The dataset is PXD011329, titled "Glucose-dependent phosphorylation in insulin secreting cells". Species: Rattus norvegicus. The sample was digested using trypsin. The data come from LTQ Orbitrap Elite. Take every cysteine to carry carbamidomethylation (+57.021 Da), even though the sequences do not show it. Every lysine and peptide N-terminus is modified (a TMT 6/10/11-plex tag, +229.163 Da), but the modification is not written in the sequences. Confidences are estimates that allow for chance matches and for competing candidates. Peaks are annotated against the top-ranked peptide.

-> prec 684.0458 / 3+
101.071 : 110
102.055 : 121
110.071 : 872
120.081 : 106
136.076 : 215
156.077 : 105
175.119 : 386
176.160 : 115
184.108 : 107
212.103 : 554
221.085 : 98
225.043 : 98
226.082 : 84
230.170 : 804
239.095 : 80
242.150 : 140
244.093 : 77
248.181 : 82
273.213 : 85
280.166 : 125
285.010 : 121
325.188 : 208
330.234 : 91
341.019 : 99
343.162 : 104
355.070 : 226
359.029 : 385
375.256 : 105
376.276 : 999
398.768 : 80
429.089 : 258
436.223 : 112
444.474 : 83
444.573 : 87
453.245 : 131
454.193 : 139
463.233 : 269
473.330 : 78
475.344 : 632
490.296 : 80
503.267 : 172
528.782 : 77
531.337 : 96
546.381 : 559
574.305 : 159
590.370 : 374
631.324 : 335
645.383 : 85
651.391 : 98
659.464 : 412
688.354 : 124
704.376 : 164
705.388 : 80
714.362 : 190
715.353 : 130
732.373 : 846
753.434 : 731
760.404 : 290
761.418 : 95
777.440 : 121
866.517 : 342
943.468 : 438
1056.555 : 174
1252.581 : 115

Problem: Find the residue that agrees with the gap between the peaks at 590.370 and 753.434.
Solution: Delta = 163.064; match: tyrosine (Y) (residue mass 163.063).

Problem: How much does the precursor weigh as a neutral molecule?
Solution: 2049.116 Da, obtained as 3 × (m/z − 1.00728).

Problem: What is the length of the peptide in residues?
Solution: It contains 15 residues.

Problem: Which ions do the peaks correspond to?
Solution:
m/z 376.276: y1
m/z 475.344: y2
m/z 590.370: y3
m/z 753.434: y4
m/z 866.517: y5
m/z 503.267: b3
m/z 574.305: b4
m/z 631.324: b5
m/z 732.373: b6
m/z 943.468: b8
m/z 1056.555: b9
m/z 714.362: b6-H2O
m/z 704.376: a6
m/z 325.188: internal-PNL
m/z 453.245: internal-PNLQ
m/z 101.071: imm. Q
m/z 136.076: imm. Y
m/z 230.170: whole tag

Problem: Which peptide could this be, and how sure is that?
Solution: DGTAGTPNLQLYDVK (prob. 99%)

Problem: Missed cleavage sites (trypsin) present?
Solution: No, none.

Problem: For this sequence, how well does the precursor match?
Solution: The m/z should be 684.0455 in theory, so the error is +0.4 ppm.